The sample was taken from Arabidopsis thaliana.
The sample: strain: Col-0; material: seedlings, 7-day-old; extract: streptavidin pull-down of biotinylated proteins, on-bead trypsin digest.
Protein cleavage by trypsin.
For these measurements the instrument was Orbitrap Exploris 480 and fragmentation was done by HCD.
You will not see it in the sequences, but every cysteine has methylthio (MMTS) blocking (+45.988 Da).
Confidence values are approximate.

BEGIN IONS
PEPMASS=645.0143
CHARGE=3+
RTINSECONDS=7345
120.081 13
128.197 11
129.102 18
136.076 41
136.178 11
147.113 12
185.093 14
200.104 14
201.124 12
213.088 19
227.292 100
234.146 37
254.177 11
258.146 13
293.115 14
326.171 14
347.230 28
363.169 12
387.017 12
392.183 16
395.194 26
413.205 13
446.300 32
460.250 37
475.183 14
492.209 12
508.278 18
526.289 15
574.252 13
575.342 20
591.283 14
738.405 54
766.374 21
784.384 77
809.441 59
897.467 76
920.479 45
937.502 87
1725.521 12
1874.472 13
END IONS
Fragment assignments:
ion	m/z
y1+ +K	147.113
y2+ +S	234.146
y3+ +L	347.230
y4+ +V	446.300
y5+ +E	575.342
y6+ +Y	738.405
y7+ +A	809.441
y8+ +Q	937.502
b2+ +DP	213.088
b3+ +I	326.171
b4+ +S	413.205
b5+ +L	526.289
b8+ +SGN	784.384
b9+ +L	897.467
y1-H2O+	129.102
y8-NH3+	920.479
y8-H2O++	460.250
b4-H2O+	395.194
b5-H2O+	508.278
b8-H2O+	766.374
a2+	185.093
int QA	200.104
int IS	201.124
int LSG	258.146
int YE	293.115
int QAY	363.169
int YEV	392.183
int QAYE	492.209
Y immonium	136.076
Candidate peptides:
1. DPISLSGNLVQAYEVLSK, probability 0.99
Modifications: none
Chemical formula: C86H141N21O29
Matched intensity: 79%